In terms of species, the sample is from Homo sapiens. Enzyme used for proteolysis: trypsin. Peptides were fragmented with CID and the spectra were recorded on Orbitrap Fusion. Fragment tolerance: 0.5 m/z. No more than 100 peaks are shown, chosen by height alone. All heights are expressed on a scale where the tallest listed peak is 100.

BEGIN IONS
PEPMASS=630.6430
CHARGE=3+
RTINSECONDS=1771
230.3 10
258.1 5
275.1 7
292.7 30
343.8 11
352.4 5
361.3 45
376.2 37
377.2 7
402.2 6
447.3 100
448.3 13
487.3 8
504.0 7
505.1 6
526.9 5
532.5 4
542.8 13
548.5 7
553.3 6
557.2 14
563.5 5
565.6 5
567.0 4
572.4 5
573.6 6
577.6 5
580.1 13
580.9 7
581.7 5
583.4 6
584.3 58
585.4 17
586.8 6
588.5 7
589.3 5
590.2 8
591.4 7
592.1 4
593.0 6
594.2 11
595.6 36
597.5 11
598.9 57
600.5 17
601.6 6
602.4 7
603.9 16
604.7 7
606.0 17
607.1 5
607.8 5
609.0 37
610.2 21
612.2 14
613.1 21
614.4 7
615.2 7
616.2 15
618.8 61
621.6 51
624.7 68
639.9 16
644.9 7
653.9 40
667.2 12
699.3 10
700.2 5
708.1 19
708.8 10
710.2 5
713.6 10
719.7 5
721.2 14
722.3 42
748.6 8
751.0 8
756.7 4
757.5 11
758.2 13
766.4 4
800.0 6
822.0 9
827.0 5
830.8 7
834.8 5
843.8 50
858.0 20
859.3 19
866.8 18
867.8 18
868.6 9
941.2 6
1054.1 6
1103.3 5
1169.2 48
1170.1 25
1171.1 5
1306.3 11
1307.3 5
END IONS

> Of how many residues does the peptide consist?
The peptide has 12 residues.

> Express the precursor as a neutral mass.
1888.907 Da; that is (m/z − 1.00728) times 3.

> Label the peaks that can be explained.
447.3	y2
624.7	parent-H2O^3
584.3	y3
361.3	y4^2
722.3	b10^2
653.9	b9^2
376.2	y1
292.7	y3^2
612.2	y9^2
448.3	y2+i
758.2	b11^2
667.2	b3
751.0	y11^2
377.2	y1+i
504.0	y7^2
553.3	b2
532.5	y8^2

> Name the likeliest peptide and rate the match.
#1 [TMT6plex]-C[Carbamidomethyl]YNC[Carbamidomethyl]GGLDHHAK[TMT6plex]	99%